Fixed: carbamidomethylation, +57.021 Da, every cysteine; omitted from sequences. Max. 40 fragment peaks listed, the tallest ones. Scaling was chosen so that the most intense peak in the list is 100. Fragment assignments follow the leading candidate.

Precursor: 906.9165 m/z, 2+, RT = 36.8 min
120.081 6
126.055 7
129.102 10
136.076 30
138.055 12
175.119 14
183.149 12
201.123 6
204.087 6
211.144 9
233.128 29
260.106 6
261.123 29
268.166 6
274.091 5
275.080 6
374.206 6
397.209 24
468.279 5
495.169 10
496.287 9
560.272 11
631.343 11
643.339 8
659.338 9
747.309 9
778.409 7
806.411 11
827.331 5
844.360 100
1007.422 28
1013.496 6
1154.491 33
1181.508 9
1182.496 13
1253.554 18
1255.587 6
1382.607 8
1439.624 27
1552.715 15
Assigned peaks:
  120.08 Imm-F
  136.08 Imm-Y
  175.12 y1
  183.15 internal PL-CO
  211.14 internal PL
  233.13 a2
  261.12 b2
  268.17 internal PLG
  374.21 b3
  397.21 internal PLGE
  560.27 b5
  631.34 a6
  659.34 b6
  747.31 y6
  778.41 a7
  806.41 b7
  827.33 y7-NH3
  844.36 y7
  1007.42 y8
  1154.49 y9
  1253.55 y10
  1382.61 y11
  1439.62 y12
  1552.72 y13
Rank 1: YPLGEVFYPGPECER, 99%
Modified residues: only the fixed ones | Formula: C83H117N19O25S | Share of listed intensity explained: 79% | Bond coverage: 9 of 14 | From protein: IgGFc-binding protein (FCGBP, Q9Y6R7) | Organism: Homo sapiens | Order taken from the database: Y1-P2, G10-E14

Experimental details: In terms of species, the sample is from Homo sapiens. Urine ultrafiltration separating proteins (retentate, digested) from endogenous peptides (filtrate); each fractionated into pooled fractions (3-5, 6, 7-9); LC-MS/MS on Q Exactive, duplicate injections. The sample: material: urine; clinical group: healthy; extract: protein fraction (ultrafiltration retentate, digested); fraction: fraction 3-5; method: LC-MS/MS, Q Exactive. The method of fragmentation was HCD.